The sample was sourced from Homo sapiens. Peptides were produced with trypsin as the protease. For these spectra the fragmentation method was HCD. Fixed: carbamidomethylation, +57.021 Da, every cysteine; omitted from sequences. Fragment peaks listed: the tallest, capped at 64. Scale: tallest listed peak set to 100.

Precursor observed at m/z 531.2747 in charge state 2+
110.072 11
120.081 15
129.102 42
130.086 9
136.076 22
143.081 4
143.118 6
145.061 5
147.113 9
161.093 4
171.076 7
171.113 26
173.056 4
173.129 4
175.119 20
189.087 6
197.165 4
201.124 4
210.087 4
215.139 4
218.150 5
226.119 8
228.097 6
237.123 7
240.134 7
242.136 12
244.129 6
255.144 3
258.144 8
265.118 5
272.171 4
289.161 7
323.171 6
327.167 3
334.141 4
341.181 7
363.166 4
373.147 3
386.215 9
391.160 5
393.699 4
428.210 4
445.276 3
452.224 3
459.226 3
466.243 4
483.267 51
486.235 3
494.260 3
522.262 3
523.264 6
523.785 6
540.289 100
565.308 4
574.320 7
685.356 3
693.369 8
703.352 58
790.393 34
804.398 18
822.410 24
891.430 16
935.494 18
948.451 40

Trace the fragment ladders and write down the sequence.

Precursor record: m/z 531.2747 | charge 2+ | neutral mass 1060.535 Da.

y ions read from the C-terminal end; the starting point is water plus a proton (19.018):
y1 175.119: +156.101 = R
y 289.161: +114.042 = perhaps N, or G + G
y 386.215: +97.054 = P
y 483.267: +97.052 = P
y 540.289: +57.022 = G
y 703.352: +163.063 = Y
y 804.398: +101.046 = T
y 891.430: +87.032 = S
y 948.451: +57.021 = G
The gap from the last y ion to the whole peptide (MH+) is 113.09, which corresponds to L/I

The b ions, taken from the N-terminus, build up from a proton (1.007):
b2 171.113: +170.106 = a gap that may be A + V, or G + L/I (this step gives no order)
b3 258.144: +87.031 = S

That gives LGSTYGPP<114.042>R; these steps do not settle the rest. Each L may be isoleucine.

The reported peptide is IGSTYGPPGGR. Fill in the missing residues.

GG weighs 114.043, for the gap of 114.042.
Peptide mass: 1060.530 Da (calculated).

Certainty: 0.99
Annotated peaks: [(136.076, "Y immonium"), (143.118, "a2+"), (145.061, "internal GS"), (161.093, "internal ST-CO"), (171.076, "internal ST-H2O"), (171.113, "b2+"), (175.119, "y1+"), (189.087, "internal ST"), (237.123, "internal TY-CO"), (240.134, "b3-H2O+"), (242.136, "y5++"), (258.144, "b3+"), (265.118, "internal TY"), (289.161, "y3+"), (341.181, "b4-H2O+"), (386.215, "y4+"), (393.699, "y8-H2O++"), (466.243, "y5-NH3+"), (483.267, "y5+"), (523.264, "y6-NH3+"), (540.289, "y6+"), (703.352, "y7+"), (804.398, "y8+"), (891.430, "y9+"), (948.451, "y10+")]